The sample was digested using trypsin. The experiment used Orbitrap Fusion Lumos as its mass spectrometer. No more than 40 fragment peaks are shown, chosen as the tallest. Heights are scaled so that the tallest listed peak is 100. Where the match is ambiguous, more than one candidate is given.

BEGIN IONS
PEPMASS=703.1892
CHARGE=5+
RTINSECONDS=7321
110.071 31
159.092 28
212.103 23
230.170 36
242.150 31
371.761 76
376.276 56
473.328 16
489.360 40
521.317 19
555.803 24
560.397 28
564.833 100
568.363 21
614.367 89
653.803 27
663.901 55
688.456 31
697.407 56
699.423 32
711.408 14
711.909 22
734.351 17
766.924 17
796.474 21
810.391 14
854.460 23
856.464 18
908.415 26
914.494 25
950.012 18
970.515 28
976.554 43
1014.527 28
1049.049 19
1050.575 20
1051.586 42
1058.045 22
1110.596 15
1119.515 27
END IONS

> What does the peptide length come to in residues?
30 residues.

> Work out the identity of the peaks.
y(1) +K[TMT6plex] 376.276; y(4)^2 +PIR 371.761; y(7)^2 +SPD 521.317; y(8)^2 +S 564.833; y(9)^2 +V 614.367; y(10)^2 +V 663.901; y(11)^2 +A 699.423; y(17)^2 976.554; b(4) 568.363; b(5) +E 697.407; b(6) +V 796.474; b(9) +ENA 1110.596; b(16)^2 914.494; b(17)^2 +A 950.012; b(18)^2 +E 1014.527; b(19)^2 +S 1058.045; b(19)-H2O^2 1049.049; int(AVA) 242.150; imm(H) 110.071; cleaved tag 230.170

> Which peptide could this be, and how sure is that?
* [TMT6plex]-IGPAEVENALAEHPAVAESAVVSSPDPIRK[TMT6plex] | 98%